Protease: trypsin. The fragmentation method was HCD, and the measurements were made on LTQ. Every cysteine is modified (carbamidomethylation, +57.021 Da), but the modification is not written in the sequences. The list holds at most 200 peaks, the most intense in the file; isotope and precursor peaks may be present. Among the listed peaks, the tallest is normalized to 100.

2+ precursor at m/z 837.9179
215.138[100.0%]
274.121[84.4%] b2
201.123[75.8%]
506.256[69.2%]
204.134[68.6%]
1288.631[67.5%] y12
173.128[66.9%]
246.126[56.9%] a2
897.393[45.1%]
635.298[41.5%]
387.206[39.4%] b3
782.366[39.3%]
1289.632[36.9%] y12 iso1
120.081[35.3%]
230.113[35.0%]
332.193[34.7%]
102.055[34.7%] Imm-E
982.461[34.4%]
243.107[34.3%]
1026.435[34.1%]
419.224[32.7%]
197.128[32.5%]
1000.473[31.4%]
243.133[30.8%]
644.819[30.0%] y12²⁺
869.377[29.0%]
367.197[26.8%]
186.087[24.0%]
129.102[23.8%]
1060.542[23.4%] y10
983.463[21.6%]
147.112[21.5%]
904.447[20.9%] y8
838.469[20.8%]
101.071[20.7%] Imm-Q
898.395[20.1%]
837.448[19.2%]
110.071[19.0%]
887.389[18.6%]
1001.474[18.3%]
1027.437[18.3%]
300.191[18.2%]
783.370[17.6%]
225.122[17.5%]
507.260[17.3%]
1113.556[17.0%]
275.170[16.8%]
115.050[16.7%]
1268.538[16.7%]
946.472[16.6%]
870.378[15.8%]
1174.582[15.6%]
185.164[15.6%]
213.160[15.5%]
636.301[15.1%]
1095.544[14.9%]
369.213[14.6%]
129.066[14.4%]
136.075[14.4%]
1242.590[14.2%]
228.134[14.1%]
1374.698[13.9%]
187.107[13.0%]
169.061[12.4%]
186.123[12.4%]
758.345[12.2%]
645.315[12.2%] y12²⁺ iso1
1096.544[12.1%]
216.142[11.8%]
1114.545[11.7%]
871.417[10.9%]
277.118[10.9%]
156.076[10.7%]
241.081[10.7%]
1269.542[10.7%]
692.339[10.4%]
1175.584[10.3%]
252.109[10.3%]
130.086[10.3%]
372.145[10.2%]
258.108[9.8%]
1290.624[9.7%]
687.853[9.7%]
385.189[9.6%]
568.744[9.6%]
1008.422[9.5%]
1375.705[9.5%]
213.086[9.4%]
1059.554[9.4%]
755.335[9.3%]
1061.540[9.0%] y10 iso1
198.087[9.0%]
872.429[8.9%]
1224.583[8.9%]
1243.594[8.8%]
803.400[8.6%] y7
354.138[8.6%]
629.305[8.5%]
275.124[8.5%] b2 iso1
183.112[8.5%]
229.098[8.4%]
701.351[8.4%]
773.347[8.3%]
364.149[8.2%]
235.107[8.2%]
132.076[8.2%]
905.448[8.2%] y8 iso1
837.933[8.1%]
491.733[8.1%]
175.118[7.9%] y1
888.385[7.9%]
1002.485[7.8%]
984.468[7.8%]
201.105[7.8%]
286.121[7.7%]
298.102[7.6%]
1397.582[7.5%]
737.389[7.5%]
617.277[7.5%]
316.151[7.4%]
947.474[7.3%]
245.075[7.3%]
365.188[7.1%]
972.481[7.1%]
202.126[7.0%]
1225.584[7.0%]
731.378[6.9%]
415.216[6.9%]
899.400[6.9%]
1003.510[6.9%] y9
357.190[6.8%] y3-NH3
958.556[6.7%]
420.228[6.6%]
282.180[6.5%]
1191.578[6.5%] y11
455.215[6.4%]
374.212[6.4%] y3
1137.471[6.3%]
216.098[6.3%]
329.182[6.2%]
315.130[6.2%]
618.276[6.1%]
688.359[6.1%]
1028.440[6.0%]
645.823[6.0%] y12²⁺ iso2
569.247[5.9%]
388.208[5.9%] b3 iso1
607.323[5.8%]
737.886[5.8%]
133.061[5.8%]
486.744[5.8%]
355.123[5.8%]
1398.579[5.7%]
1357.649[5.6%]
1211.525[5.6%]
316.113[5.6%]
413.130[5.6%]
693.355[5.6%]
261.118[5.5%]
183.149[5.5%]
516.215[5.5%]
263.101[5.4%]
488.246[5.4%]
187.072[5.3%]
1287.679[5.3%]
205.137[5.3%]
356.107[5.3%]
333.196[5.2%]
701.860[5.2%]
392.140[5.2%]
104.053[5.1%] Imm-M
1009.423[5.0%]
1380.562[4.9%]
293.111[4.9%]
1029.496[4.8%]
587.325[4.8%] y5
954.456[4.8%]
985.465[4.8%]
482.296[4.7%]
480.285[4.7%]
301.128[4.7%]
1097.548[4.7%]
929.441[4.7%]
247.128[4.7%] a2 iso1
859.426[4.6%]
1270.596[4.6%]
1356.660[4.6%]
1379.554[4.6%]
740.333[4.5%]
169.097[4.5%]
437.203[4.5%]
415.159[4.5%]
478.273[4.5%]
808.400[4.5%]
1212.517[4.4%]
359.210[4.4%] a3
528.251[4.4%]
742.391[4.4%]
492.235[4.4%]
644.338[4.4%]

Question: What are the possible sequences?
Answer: CLLPMGVTSENVAQR
How sure: 0.99
Next best: none found

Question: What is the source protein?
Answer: 3-ketoacyl-CoA thiolase 2, peroxisomal (PED1, Q56WD9), residues 192 to 206.